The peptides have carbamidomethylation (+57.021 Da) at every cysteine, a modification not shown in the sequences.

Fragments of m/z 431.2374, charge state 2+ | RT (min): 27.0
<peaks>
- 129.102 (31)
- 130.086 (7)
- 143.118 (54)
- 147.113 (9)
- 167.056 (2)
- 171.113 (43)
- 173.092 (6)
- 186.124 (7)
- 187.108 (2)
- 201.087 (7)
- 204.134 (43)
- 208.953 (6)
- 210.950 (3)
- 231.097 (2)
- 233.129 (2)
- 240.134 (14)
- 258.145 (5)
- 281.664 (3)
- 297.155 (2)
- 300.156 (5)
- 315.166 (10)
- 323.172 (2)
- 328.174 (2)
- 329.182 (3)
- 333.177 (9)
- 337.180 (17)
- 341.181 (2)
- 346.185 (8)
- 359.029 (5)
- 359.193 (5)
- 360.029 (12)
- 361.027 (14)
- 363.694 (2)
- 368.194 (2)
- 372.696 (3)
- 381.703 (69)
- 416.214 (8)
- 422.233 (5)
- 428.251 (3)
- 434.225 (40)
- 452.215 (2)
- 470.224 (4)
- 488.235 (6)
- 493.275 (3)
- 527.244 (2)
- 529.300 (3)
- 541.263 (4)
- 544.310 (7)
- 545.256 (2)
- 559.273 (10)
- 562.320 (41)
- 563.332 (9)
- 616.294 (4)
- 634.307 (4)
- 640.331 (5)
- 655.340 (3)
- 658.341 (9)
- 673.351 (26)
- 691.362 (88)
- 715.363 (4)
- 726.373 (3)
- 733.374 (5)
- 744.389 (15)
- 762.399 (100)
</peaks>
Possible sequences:
* VAEKTEGK	99%
Mods: none | Precursor mass error: -0.1 ppm | Intensity explained: 87% | Bonds covered: 7 of 7 | Residues whose order the peaks leave open: none
Fragment annotation:
147.113,y(1) +K
204.134,y(2) +G
333.177,y(3) +E
434.225,y(4) +T
562.320,y(5) +K
281.664,y(5) 2+
691.362,y(6) +E
346.185,y(6) 2+
762.399,y(7) +A
381.703,y(7) 2+
171.113,b(2) +VA
300.156,b(3) +E
428.251,b(4) +K
529.300,b(5) +T
658.341,b(6) +E
715.363,b(7) +G
129.102,y(1)-H2O
130.086,y(1)-NH3
186.124,y(2)-H2O
187.108,y(2)-NH3
315.166,y(3)-H2O
416.214,y(4)-H2O
544.310,y(5)-H2O
673.351,y(6)-H2O
337.180,y(6)-H2O 2+
744.389,y(7)-H2O
372.696,y(7)-H2O 2+
640.331,b(6)-H2O
143.118,a(2)
422.233,parent-H2O 2+
173.092,internal-AE-CO
201.087,internal-AE
231.097,internal-TE
240.134,internal-EK-H2O
258.145,internal-EK
329.182,internal-AEK
341.181,internal-EKT-H2O
359.193,internal-EKT
488.235,internal-EKTE

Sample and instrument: Species: Homo sapiens. MS/MS fragmentation: HCD.